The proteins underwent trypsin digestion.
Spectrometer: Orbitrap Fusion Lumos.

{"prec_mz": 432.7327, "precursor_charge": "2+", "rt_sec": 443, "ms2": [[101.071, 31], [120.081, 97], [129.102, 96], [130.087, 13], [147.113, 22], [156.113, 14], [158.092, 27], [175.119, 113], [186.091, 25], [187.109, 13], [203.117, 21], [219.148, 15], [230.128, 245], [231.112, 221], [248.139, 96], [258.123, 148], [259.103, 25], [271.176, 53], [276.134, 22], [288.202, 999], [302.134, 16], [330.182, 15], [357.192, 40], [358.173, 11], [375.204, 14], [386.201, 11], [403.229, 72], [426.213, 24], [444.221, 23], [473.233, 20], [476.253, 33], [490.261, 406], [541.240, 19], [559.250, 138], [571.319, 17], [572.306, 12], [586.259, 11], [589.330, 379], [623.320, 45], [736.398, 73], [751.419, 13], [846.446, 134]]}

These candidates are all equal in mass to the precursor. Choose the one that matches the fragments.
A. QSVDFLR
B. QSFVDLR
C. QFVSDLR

C

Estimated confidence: 0.99
Fragment ions:
101.071  a1
120.081  F immonium
158.092  y1-NH3
175.119  y1
187.109  VS internal
248.139  a2
258.123  b2-H2O
271.176  y2-NH3
276.134  b2
288.202  y2
302.134  VSD internal
357.192  b3-H2O
358.173  b3-NH3
375.204  b3
386.201  y3-NH3
403.229  y3
444.221  b4-H2O
473.233  y4-NH3
490.261  y4
559.250  b5-H2O
571.319  y5-H2O
572.306  y5-NH3
589.330  y5
736.398  y6